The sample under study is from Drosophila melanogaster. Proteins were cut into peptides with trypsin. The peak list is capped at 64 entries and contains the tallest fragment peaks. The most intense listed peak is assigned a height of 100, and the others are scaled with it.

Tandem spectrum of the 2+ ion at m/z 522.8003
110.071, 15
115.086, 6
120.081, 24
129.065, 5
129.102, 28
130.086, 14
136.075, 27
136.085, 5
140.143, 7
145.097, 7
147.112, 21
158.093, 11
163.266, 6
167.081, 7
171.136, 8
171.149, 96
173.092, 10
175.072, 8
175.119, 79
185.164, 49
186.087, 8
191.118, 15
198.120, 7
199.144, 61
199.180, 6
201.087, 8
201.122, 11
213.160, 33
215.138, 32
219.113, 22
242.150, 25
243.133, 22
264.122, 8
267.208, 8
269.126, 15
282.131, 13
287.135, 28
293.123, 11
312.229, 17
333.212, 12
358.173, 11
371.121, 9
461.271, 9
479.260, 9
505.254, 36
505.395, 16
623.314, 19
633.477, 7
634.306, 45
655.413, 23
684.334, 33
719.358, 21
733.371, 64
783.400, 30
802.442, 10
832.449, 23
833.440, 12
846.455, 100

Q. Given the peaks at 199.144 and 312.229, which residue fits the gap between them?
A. The spacing of 113.085 matches leucine or isoleucine (L/I), whose residue mass is 113.084.

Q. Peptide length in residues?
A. It has 10 residues.

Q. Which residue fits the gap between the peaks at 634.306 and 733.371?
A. The step is 99.065; valine (V) has residue mass 99.068 and matches it.

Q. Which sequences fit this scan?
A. VVLVEGDSVK - 0.99

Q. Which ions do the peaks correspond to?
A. 846.46 = y8, 171.15 = a2, 733.37 = y7, 199.14 = b2, 634.31 = y6, 129.10 = y1-H2O, 147.11 = y1, 312.23 = b3, 130.09 = y1-NH3, 333.21 = y3

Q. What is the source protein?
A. RE12073p (Trabd, Q9VG01), residues 151 to 160.